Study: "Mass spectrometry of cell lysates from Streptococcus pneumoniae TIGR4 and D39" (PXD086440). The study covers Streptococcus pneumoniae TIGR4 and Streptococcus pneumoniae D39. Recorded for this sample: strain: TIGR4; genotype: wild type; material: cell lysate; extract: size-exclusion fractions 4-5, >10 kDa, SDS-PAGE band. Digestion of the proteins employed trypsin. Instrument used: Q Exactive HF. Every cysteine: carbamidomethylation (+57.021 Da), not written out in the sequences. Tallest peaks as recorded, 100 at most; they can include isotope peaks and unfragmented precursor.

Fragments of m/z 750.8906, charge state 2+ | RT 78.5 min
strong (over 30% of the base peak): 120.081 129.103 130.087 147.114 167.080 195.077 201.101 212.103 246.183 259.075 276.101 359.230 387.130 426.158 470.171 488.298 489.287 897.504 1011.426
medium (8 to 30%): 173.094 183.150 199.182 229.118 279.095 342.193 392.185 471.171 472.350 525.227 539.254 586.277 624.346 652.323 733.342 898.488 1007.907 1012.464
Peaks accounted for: 120.08 -> imm(F); 129.10 -> y1-H2O; 130.09 -> y1-NH3; 147.11 -> y1; 212.10 -> b2-CH4SO; 246.18 -> y2; 259.08 -> b2-NH3; 276.10 -> b2; 387.13 -> b3-NH3; 472.35 -> y4; 539.25 -> FYDI internal; 586.28 -> b5-H2O; 733.34 -> b6-H2O; 897.50 -> y7; 1011.43 -> b8-H2O
Ranked matches:
1. QM[+15.9949]QTVFYDILVK 90%
Modifications: oxidation on M2
Molecular formula: C69H109N15O20S
Matched intensity: 44%
Species: Streptococcus pneumoniae
Measured neutral mass: 1499.767 Da